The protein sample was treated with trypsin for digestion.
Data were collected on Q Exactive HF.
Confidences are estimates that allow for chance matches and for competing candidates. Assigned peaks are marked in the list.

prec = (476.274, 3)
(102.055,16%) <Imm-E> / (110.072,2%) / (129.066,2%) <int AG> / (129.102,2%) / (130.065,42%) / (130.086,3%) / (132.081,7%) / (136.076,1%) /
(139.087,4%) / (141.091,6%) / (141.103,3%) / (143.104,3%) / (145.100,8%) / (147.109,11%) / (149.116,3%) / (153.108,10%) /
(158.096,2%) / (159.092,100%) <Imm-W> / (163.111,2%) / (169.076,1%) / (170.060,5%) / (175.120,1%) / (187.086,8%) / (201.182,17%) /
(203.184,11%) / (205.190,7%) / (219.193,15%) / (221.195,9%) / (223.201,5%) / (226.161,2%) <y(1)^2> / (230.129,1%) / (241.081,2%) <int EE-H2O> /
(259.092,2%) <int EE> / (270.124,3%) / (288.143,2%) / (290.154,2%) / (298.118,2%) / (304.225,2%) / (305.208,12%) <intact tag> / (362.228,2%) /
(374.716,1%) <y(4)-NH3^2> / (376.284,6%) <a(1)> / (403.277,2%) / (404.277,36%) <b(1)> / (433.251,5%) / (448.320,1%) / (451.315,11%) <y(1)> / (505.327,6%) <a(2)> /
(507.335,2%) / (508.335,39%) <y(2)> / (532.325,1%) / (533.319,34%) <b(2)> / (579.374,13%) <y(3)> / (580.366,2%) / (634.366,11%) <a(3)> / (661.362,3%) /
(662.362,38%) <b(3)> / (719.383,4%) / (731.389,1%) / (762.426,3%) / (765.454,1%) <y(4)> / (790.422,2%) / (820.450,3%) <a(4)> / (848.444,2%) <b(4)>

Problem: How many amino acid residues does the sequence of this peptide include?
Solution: It has 7 residues.

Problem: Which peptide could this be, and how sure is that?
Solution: [+304.2054]-VEEWAGK[+304.2054]
Certainty: firm, 98%

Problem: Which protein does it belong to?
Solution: PBX homeobox interacting protein 1 (PBXIP1, A0A452EDY7), residues 523 to 529 (not unique: other genes encoding it, 1).

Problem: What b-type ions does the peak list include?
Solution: b1, b2, b3 and b4.